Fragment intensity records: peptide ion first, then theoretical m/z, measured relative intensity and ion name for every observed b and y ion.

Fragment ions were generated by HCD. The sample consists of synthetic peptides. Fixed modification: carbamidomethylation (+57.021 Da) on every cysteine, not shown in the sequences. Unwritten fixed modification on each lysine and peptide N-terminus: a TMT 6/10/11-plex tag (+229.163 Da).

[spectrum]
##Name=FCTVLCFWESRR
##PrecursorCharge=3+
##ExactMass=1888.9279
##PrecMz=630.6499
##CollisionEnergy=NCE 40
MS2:
1) Mz 166.114 Int 20 = y2++
2) Mz 175.119 Int 869 = y1+
3) Mz 209.630 Int 150 = y3++
4) Mz 331.220 Int 20 = y2+
5) Mz 367.191 Int 70 = y5++
6) Mz 377.239 Int 230 = b1+
7) Mz 418.252 Int 130 = y3+
8) Mz 440.725 Int 90 = y6++
9) Mz 520.740 Int 80 = y7++
10) Mz 537.269 Int 380 = b2+
11) Mz 547.295 Int 140 = y4+
12) Mz 577.282 Int 140 = y8++
13) Mz 626.816 Int 30 = y9++
14) Mz 638.317 Int 999 = b3+
15) Mz 677.340 Int 30 = y10++
16) Mz 733.374 Int 110 = y5+
17) Mz 737.385 Int 819 = b4+
18) Mz 757.356 Int 110 = y11++
19) Mz 850.469 Int 360 = b5+
20) Mz 880.442 Int 60 = y6+
21) Mz 1010.500 Int 150 = b6+
22) Mz 1040.473 Int 80 = y7+
23) Mz 1153.557 Int 50 = y8+
24) Mz 1157.568 Int 50 = b7+

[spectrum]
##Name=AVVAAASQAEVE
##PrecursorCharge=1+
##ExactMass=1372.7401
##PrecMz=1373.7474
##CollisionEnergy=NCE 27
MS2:
1) Mz 301.207 Int 30 = b1+
2) Mz 400.276 Int 130 = b2+
3) Mz 499.344 Int 220 = b3+
4) Mz 570.381 Int 260 = b4+
5) Mz 641.418 Int 380 = b5+
6) Mz 712.456 Int 529 = b6+
7) Mz 799.488 Int 290 = b7+
8) Mz 804.373 Int 10 = y8+
9) Mz 875.411 Int 20 = y9+
10) Mz 927.546 Int 360 = b8+
11) Mz 974.479 Int 10 = y10+
12) Mz 998.583 Int 559 = b9+
13) Mz 1127.626 Int 899 = b10+
14) Mz 1226.694 Int 999 = b11+

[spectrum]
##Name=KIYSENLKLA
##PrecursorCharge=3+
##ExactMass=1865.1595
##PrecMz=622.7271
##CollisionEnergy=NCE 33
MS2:
1) Mz 203.139 Int 81 = y2+
2) Mz 294.218 Int 378 = b1++
3) Mz 350.760 Int 621 = b2++
4) Mz 432.291 Int 864 = b3++
5) Mz 475.807 Int 351 = b4++
6) Mz 540.329 Int 756 = b5++
7) Mz 560.397 Int 648 = y3+
8) Mz 597.350 Int 999 = b6++
9) Mz 653.892 Int 729 = b7++
10) Mz 673.481 Int 324 = y4+
11) Mz 787.524 Int 297 = y5+
12) Mz 832.521 Int 81 = b8++
13) Mz 916.567 Int 189 = y6+
14) Mz 1003.599 Int 297 = y7+
15) Mz 1166.662 Int 162 = y8+
16) Mz 1279.746 Int 108 = y9+

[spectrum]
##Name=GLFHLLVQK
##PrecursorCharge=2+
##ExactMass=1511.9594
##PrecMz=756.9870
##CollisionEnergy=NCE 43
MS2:
1) Mz 287.192 Int 490 = b1+
2) Mz 342.705 Int 170 = b4++
3) Mz 376.276 Int 539 = y1+
4) Mz 400.276 Int 829 = b2+
5) Mz 504.334 Int 500 = y2+
6) Mz 547.344 Int 839 = b3+
7) Mz 603.403 Int 420 = y3+
8) Mz 684.403 Int 999 = b4+
9) Mz 716.487 Int 420 = y4+
10) Mz 797.487 Int 509 = b5+
11) Mz 829.571 Int 220 = y5+
12) Mz 910.571 Int 330 = b6+
13) Mz 966.630 Int 120 = y6+
14) Mz 1009.640 Int 110 = b7+
15) Mz 1113.698 Int 30 = y7+

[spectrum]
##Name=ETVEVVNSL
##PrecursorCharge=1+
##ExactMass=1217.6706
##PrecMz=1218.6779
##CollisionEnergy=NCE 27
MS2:
1) Mz 359.213 Int 110 = b1+
2) Mz 460.260 Int 110 = b2+
3) Mz 559.329 Int 270 = b3+
4) Mz 688.371 Int 639 = b4+
5) Mz 787.440 Int 999 = b5+
6) Mz 886.508 Int 959 = b6+
7) Mz 1000.551 Int 400 = b7+
8) Mz 1087.583 Int 280 = b8+

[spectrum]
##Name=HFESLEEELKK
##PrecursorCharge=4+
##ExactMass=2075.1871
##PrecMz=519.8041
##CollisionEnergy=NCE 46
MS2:
1) Mz 184.118 Int 70 = b1++
2) Mz 257.652 Int 60 = b2++
3) Mz 322.174 Int 140 = b3++
4) Mz 365.690 Int 110 = b4++
5) Mz 367.229 Int 999 = b1+
6) Mz 367.270 Int 80 = y2++
7) Mz 376.276 Int 230 = y1+
8) Mz 423.812 Int 120 = y3++
9) Mz 488.334 Int 120 = y4++
10) Mz 514.298 Int 210 = b2+
11) Mz 552.855 Int 150 = y5++
12) Mz 617.376 Int 120 = y6++
13) Mz 643.340 Int 220 = b3+
14) Mz 673.918 Int 20 = y7++
15) Mz 717.434 Int 20 = y8++
16) Mz 730.372 Int 160 = b4+
17) Mz 733.534 Int 20 = y2+
18) Mz 843.456 Int 10 = b5+

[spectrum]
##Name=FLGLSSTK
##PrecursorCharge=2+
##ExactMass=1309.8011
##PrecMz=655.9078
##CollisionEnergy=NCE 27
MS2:
1) Mz 376.276 Int 300 = y1+
2) Mz 377.239 Int 999 = b1+
3) Mz 477.323 Int 160 = y2+
4) Mz 490.323 Int 829 = b2+
5) Mz 547.344 Int 340 = b3+
6) Mz 564.355 Int 300 = y3+
7) Mz 651.387 Int 729 = y4+
8) Mz 660.428 Int 500 = b4+
9) Mz 747.460 Int 230 = b5+
10) Mz 764.472 Int 210 = y5+
11) Mz 821.493 Int 739 = y6+
12) Mz 834.492 Int 130 = b6+
13) Mz 934.577 Int 579 = y7+

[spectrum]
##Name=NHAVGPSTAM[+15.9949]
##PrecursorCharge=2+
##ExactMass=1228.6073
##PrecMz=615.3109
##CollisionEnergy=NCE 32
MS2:
1) Mz 166.053 Int 519 = y1+
2) Mz 237.090 Int 290 = y2+
3) Mz 338.138 Int 100 = y3+
4) Mz 344.213 Int 50 = b1+
5) Mz 354.703 Int 270 = b5++
6) Mz 403.230 Int 80 = b6++
7) Mz 446.746 Int 180 = b7++
8) Mz 481.272 Int 270 = b2+
9) Mz 497.269 Int 120 = b8++
10) Mz 522.223 Int 140 = y5+
11) Mz 532.788 Int 160 = b9++
12) Mz 552.309 Int 639 = b3+
13) Mz 579.244 Int 320 = y6+
14) Mz 651.378 Int 999 = b4+
15) Mz 678.313 Int 90 = y7+
16) Mz 708.399 Int 569 = b5+
17) Mz 749.350 Int 20 = y8+
18) Mz 892.484 Int 150 = b7+
19) Mz 993.531 Int 120 = b8+
20) Mz 1064.569 Int 210 = b9+

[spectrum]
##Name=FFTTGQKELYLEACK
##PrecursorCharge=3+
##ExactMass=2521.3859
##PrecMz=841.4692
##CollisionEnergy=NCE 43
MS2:
1) Mz 376.276 Int 989 = y1+
2) Mz 377.239 Int 999 = b1+
3) Mz 524.307 Int 460 = b2+
4) Mz 536.306 Int 529 = y2+
5) Mz 607.344 Int 589 = y3+
6) Mz 625.355 Int 300 = b3+
7) Mz 634.874 Int 180 = b7++
8) Mz 699.395 Int 549 = b8++
9) Mz 726.402 Int 150 = b4+
10) Mz 736.386 Int 340 = y4+
11) Mz 755.937 Int 210 = b9++
12) Mz 783.424 Int 140 = b5+
13) Mz 837.469 Int 130 = b10++
14) Mz 849.470 Int 240 = y5+
15) Mz 911.482 Int 180 = b6+
16) Mz 1012.534 Int 120 = y6+
17) Mz 1125.618 Int 80 = y7+

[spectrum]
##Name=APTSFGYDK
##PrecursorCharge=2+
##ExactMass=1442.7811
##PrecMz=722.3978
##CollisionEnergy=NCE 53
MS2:
1) Mz 301.207 Int 999 = b1+
2) Mz 376.276 Int 579 = y1+
3) Mz 398.260 Int 80 = b2+
4) Mz 491.303 Int 110 = y2+
5) Mz 499.308 Int 70 = b3+
6) Mz 586.340 Int 50 = b4+
7) Mz 654.366 Int 30 = y3+
8) Mz 711.387 Int 60 = y4+
9) Mz 945.488 Int 10 = y6+

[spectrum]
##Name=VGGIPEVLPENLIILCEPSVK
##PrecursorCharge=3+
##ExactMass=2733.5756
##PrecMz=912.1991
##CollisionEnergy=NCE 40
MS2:
1) Mz 329.239 Int 80 = b1+
2) Mz 330.218 Int 20 = y4++
3) Mz 376.276 Int 420 = y1+
4) Mz 386.260 Int 30 = b2+
5) Mz 443.282 Int 210 = b3+
6) Mz 475.344 Int 140 = y2+
7) Mz 556.366 Int 789 = b4+
8) Mz 562.376 Int 120 = y3+
9) Mz 653.418 Int 10 = b5+
10) Mz 659.429 Int 929 = y4+
11) Mz 782.461 Int 569 = b6+
12) Mz 788.472 Int 120 = y5+
13) Mz 881.529 Int 699 = b7+
14) Mz 948.502 Int 210 = y6+
15) Mz 994.613 Int 999 = b8+
16) Mz 1061.586 Int 130 = y7+
17) Mz 1174.670 Int 90 = y8+
18) Mz 1220.709 Int 30 = b10+
19) Mz 1287.754 Int 30 = y9+
20) Mz 1334.752 Int 50 = b11+
21) Mz 1447.836 Int 20 = b12+

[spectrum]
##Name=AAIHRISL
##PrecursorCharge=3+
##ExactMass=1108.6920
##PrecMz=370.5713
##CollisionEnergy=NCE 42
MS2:
1) Mz 110.071 Int 679 = imm H
2) Mz 132.102 Int 70 = y1+
3) Mz 219.134 Int 50 = y2+
4) Mz 301.207 Int 999 = b1+
5) Mz 311.697 Int 30 = b4++
6) Mz 313.193 Int 30 = y5++
7) Mz 372.244 Int 949 = b2+
8) Mz 389.748 Int 40 = b5++
9) Mz 485.328 Int 240 = b3+
10) Mz 488.319 Int 90 = y4+
11) Mz 622.387 Int 20 = b4+
12) Mz 625.378 Int 80 = y5+

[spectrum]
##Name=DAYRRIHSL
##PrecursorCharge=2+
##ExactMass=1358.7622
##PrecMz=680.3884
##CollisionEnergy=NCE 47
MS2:
1) Mz 110.071 Int 999 = imm H
2) Mz 132.102 Int 30 = y1+
3) Mz 219.134 Int 60 = y2+
4) Mz 345.197 Int 480 = b1+
5) Mz 356.193 Int 230 = y3+
6) Mz 368.203 Int 40 = b4++
7) Mz 416.234 Int 260 = b2+
8) Mz 446.254 Int 60 = b5++
9) Mz 469.277 Int 30 = y4+
10) Mz 472.775 Int 40 = y7++
11) Mz 502.796 Int 30 = b6++
12) Mz 508.293 Int 90 = y8++
13) Mz 571.325 Int 70 = b7++
14) Mz 579.298 Int 170 = b3+
15) Mz 614.841 Int 50 = b8++
16) Mz 625.378 Int 120 = y5+
17) Mz 735.399 Int 90 = b4+
18) Mz 781.479 Int 30 = y6+
19) Mz 1015.580 Int 70 = y8+